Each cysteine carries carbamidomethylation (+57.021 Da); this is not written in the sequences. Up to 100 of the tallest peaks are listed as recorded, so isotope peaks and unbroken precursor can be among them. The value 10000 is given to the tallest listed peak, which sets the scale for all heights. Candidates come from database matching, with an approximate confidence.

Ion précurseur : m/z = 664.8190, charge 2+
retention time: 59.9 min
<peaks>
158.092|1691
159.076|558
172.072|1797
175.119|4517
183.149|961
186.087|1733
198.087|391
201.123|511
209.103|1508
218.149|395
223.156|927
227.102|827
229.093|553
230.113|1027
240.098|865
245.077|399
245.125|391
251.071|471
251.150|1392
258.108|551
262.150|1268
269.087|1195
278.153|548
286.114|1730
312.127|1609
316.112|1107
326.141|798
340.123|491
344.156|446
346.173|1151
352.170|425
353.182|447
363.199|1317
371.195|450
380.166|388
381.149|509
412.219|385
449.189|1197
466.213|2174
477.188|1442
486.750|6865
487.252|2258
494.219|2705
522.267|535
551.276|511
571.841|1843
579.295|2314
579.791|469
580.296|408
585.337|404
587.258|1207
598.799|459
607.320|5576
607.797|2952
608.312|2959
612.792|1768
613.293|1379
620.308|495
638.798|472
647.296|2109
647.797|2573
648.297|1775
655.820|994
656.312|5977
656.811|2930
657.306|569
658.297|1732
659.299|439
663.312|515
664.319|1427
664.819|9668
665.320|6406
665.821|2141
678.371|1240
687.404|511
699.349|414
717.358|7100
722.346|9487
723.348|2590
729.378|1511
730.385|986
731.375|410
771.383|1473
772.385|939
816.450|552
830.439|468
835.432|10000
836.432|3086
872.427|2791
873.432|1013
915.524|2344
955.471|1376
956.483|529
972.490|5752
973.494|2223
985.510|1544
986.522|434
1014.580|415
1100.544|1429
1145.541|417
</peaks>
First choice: NGGGAHLDLMTSR (99%)
Modifications: none
Monoisotopic mass: 1327.6303 Da
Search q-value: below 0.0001
Annotation: y1 175.119 | y2 262.150 | y3 363.199 | y5 607.320 | y6 722.346 | y7 835.432 | y8 972.490 | y8^2 486.750 | y9^2 522.267 | y10 1100.544 | y11^2 579.295 | y12^2 607.797 | b2 172.072 | b3 229.093 | b4 286.114 | y1-17 158.092 | y2-17 245.125 | y3-17 346.173 | y8-17 955.471 | y12-18^2 598.799 | b4-17 269.087 | b5-17 340.123 | b6-17 477.188 | precursor-18^2 655.820 | precursor-17^2 656.312 | precursor^2 664.819 | internal GGA 186.087 | internal AH 209.103 | internal HL-28 223.156 | internal HL 251.150 | y8^2+i 487.252 | y11^2+i 579.791 | y11^2+2i 580.296 | precursor-17^2+i 656.811 | precursor-17^2+2i 657.306 | precursor^2+i 665.320 | precursor^2+2i 665.821 | y6+i 723.348 | y7+i 836.432 | y8-17+i 956.483 | y8+i 973.494

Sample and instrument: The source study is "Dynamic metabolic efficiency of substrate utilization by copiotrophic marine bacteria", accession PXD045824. The study's record names Alteromonas macleodii and Ruegeria pomeroyi DSS-3. Two copiotrophic marine bacteria, Ruegeria pomeroyi DSS-3 and Alteromonas macleodii MIT1002, were grown in batch culture on glucose, acetate, or both at equal carbon equivalents. Growth, uptake, respiration and gene and protein expression were followed through the growth cycle to understand determinants of bacterial growth and carbon use efficiency. Proteomes of biological triplicates were measured by label-free LC-MS/MS. The sample: strain: DSS-3; material: cells; medium: acetate. Digestion of the proteins employed trypsin. Data acquired on Orbitrap Fusion.